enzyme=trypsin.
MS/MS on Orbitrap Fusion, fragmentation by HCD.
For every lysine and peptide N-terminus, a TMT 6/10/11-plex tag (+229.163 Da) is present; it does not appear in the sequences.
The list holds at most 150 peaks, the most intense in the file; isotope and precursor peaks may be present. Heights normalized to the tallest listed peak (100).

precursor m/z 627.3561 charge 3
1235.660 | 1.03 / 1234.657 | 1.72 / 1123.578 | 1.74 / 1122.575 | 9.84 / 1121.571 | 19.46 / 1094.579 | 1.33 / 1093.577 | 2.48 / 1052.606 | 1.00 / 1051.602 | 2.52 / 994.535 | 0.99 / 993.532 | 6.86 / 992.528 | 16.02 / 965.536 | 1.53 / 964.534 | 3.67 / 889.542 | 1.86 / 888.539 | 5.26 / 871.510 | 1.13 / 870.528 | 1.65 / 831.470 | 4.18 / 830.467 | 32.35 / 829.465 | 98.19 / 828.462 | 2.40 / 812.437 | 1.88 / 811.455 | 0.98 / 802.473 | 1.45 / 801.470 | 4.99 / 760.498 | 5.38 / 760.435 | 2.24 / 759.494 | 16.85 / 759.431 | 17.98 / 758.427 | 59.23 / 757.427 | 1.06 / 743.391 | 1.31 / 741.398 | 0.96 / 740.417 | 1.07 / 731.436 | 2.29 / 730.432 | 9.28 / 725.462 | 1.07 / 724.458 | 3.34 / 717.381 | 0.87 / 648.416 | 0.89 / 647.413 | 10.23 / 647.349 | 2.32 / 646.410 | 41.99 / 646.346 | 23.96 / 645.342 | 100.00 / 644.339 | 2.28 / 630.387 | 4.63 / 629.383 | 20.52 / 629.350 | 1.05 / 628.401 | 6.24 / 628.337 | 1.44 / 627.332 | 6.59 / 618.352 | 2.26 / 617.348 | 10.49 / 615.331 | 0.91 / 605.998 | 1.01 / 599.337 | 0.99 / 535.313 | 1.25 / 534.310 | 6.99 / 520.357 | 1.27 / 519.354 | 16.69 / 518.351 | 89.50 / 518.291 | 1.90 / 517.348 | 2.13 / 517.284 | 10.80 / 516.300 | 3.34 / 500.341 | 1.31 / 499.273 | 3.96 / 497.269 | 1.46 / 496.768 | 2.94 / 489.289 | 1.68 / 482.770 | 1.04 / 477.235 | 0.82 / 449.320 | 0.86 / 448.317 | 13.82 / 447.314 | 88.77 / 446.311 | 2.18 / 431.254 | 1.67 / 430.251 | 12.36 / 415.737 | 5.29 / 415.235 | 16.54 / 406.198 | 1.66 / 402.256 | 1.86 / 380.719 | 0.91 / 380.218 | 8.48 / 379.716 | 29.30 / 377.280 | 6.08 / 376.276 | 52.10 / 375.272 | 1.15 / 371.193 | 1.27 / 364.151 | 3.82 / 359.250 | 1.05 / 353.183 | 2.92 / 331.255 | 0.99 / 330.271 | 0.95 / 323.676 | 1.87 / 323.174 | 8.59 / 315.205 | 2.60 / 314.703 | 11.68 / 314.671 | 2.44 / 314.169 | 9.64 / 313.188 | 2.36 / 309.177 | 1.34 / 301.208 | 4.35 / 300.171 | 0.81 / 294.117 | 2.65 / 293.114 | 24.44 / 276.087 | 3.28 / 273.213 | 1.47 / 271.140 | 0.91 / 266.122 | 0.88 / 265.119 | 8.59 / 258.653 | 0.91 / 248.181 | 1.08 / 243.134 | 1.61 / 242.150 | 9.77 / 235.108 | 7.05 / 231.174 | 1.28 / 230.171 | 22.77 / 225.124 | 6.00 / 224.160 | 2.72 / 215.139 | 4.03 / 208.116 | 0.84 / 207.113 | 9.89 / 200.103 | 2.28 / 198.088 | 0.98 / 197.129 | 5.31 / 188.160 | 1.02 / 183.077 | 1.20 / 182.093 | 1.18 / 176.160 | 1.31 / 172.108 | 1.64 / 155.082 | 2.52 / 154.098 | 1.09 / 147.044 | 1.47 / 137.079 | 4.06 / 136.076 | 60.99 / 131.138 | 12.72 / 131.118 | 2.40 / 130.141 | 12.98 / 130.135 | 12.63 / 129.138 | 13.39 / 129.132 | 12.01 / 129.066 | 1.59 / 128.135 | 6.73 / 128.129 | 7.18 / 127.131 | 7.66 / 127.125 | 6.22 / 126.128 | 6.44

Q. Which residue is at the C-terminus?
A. Lysine, symbol K.

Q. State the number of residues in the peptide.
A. It has 13 residues.

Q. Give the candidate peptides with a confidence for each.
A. AESQLAYELQAAK
Match confidence: 0.99

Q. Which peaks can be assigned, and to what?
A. 376.276 = y1; 447.314 = y2; 224.160 = y2(2+); 518.351 = y3; 646.410 = y4; 759.494 = y5; 888.539 = y6; 1051.602 = y7; 301.208 = b1; 430.251 = b2; 517.284 = b3; 645.342 = b4; 758.427 = b5; 829.465 = b6; 992.528 = b7; 1121.571 = b8; 1234.657 = b9; 359.250 = y1-17; 500.341 = y3-18; 628.401 = y4-18; 629.383 = y4-17; 870.528 = y6-18; 871.510 = y6-17; 499.273 = b3-18; 740.417 = b5-18; 741.398 = b5-17; 811.455 = b6-18; 812.437 = b6-17; 273.213 = a1; 402.256 = a2; 489.289 = a3; 617.348 = a4; 730.432 = a5; 801.470 = a6; 964.534 = a7; 1093.577 = a8; 172.108 = int QA-28; 200.103 = int QA; 207.113 = int AY-28; 215.139 = int EL-28; 225.124 = int EL-18; 235.108 = int AY; 242.150 = int QL; 243.134 = int EL; 265.119 = int YE-28; 271.140 = int QAA; 293.114 = int YE; 313.188 = int QLA; 353.183 = int ELQ-18; 364.151 = int AYE; 371.193 = int ELQ; 406.198 = int YEL; 477.235 = int LAYE; 136.076 = immonium Y; 230.171 = cleaved tag; 126.128 = reporter ion; 127.125 = reporter ion; 127.131 = reporter ion; 128.129 = reporter ion; 128.135 = reporter ion; 129.132 = reporter ion; 129.138 = reporter ion; 130.135 = reporter ion; 130.141 = reporter ion; 131.138 = reporter ion; 137.079 = immonium Y iso1; 208.116 = int AY-28 iso1; 231.174 = cleaved tag iso1; 266.122 = int YE-28 iso1; 294.117 = int YE iso1; 377.280 = y1 iso1; 431.254 = b2 iso1; 448.317 = y2 iso1; 449.320 = y2 iso2; 518.291 = b3 iso1; 519.354 = y3 iso1; 520.357 = y3 iso2; 618.352 = a4 iso1; 630.387 = y4-17 iso1; 646.346 = b4 iso1; 647.349 = b4 iso2; 647.413 = y4 iso1; 648.416 = y4 iso2; 731.436 = a5 iso1; 759.431 = b5 iso1; 760.435 = b5 iso2; 760.498 = y5 iso1; 802.473 = a6 iso1; 830.467 = b6 iso1; 831.470 = b6 iso2; 889.542 = y6 iso1; 965.536 = a7 iso1; 993.532 = b7 iso1; 994.535 = b7 iso2; 1052.606 = y7 iso1; 1094.579 = a8 iso1; 1122.575 = b8 iso1; 1123.578 = b8 iso2; 1235.660 = b9 iso1

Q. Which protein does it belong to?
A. Flotillin-2 (Flo2, O61492), residues 248 to 260.

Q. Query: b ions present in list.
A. b1, b2, b3, b4, b5, b6, b7, b8 and b9.

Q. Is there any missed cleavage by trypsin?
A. None were missed.

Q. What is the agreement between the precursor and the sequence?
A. The error is +0.4 ppm relative to the theoretical m/z of 627.3558.